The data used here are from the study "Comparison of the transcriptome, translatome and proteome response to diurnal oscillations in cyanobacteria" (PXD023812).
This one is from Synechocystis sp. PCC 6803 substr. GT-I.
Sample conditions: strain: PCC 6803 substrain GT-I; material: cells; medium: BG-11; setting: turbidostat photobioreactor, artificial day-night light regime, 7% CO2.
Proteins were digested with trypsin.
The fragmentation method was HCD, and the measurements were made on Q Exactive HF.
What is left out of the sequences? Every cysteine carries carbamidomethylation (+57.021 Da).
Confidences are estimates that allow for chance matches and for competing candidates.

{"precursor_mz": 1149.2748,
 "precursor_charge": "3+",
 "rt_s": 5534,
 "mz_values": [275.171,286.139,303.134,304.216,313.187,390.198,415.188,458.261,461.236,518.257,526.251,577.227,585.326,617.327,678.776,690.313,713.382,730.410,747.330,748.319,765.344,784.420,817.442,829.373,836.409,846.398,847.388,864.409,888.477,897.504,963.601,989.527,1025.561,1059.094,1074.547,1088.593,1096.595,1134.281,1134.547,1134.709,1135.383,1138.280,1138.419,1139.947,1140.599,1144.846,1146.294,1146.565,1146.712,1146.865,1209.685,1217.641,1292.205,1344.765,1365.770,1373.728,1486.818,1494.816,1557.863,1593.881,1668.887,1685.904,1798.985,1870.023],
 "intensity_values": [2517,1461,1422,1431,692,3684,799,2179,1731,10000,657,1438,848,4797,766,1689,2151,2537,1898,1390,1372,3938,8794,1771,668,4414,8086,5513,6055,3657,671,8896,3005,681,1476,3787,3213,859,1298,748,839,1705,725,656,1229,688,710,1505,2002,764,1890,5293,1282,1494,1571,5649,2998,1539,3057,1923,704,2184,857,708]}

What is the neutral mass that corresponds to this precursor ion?
The value is 3444.803 Da, the product of (m/z − 1.00728) and 3.

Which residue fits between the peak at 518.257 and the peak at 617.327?
Peak-to-peak difference 99.070; matches valine (V), residue mass 99.068.

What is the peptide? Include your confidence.
ETYNSLGVPISSTVQAIQAIK[Formyl]EVTASLVGADAGK [strong]

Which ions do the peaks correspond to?
275.171 y3
390.198 y4
461.236 y5
518.257 y6
617.327 y7
730.410 y8
817.442 y9
888.477 y10
989.527 y11
1088.593 y12
1217.641 y13
1373.728 y14
1486.818 y15
1557.863 y16
1685.904 y17
1798.985 y18
1870.023 y19
765.344 b7
864.409 b8
1074.547 b10
713.382 y8-NH3
1668.887 y17-NH3
577.227 b5-H2O
690.313 b6-H2O
747.330 b7-H2O
748.319 b7-NH3
846.398 b8-H2O
847.388 b8-NH3
286.139 int(K[Formyl]E)
313.187 int(QAI)
585.326 int(PISSTV)

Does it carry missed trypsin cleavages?
No site was missed.

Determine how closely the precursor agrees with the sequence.
Taking 1149.2735 as the calculated m/z, the error equals +1.1 ppm.

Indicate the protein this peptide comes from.
Allophycocyanin beta chain (apcB, Q01952), residues 114 to 147.

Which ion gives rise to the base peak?
The peak at m/z 518.257 comes from y6, that is, the last 6 residues (GADAGK), charge 1+.